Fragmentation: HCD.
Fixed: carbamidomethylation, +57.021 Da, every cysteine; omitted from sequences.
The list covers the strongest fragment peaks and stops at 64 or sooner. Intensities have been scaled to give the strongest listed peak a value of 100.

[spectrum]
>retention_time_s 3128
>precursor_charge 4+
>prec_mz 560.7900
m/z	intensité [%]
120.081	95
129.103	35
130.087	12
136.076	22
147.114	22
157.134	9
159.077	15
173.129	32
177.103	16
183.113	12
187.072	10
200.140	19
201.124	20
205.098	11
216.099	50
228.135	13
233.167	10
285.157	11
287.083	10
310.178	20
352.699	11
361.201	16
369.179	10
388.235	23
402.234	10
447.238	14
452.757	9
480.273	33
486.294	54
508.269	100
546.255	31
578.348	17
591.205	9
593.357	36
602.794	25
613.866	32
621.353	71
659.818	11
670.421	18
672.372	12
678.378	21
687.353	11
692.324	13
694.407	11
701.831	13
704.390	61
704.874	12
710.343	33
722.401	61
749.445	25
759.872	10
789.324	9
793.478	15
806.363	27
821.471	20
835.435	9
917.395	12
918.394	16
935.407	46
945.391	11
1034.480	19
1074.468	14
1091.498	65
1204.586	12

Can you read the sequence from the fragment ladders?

The precursor sits at m/z 560.7900 with charge 4+, so the neutral mass is 2239.131 Da.

We read the y series from the C-terminus, starting from water plus a proton (19.018):
y1 147.114: +128.096 = K
y2 310.178: +163.064 = Y
y3 447.238: +137.060 = H
y5 692.324: +245.086 = possibly M + N (order not shown)
y6 806.363: +114.039 = N
y7 935.407: +129.044 = E
y8 1034.480: +99.073 = V
y9 1091.498: +57.018 = G
y10 1204.586: +113.088 = L/I
From the end of the y ladder to the whole peptide (MH+): 1035.55 = an unread stretch

b series, read from the N-terminus, starting from a proton (1.007):
b ion 361.201: +360.194 = an unread stretch
b ion 508.269: +147.068 = F
b ion 621.353: +113.084 = L/I
b ion 722.401: +101.048 = T
b ion 821.471: +99.070 = V

Joining the ladders at b 821.471 and y 1204.586: 215.09 = possibly N + T, or Q + S (order not shown)

These steps get as far as (360.194 Da)FLTV(215.09 Da)LGVEN(245.086 Da)HYK, leaving the gaps open. Any L could be I.

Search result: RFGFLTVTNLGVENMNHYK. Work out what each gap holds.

360.194 Da is RFG, whose residues add up to 360.191.
215.09 Da is TN, whose residues add up to 215.091.
245.086 Da is MN, whose residues add up to 245.083.
Total: 2239.121 Da calculated, 2239.131 Da from the precursor.

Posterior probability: 99%
Assigned peaks:
mz,ion
120.081,imm. F
129.103,y1-H2O
130.087,y1-NH3
136.076,imm. Y
147.114,y1
173.129,int TV-CO
177.103,int FG-CO
183.113,int TV-H2O
200.140,int NL-CO
201.124,int TV
205.098,int FG
216.099,int TN
228.135,int NL
285.157,int NLG
310.178,y2
352.699,b6-H2O 2+
361.201,b3
402.234,b7-H2O 2+
447.238,y3
452.757,b8-H2O 2+
480.273,a4
508.269,b4
546.255,y9 2+
593.357,a5
602.794,y10 2+
621.353,b5
659.818,y11 2+
692.324,y5
694.407,a6
701.831,y12-NH3 2+
704.390,b6-H2O
710.343,y12 2+
722.401,b6
759.872,y13 2+
793.478,a7
806.363,y6
821.471,b7
917.395,y7-H2O
935.407,y7
1034.480,y8
1074.468,y9-NH3
1091.498,y9
1204.586,y10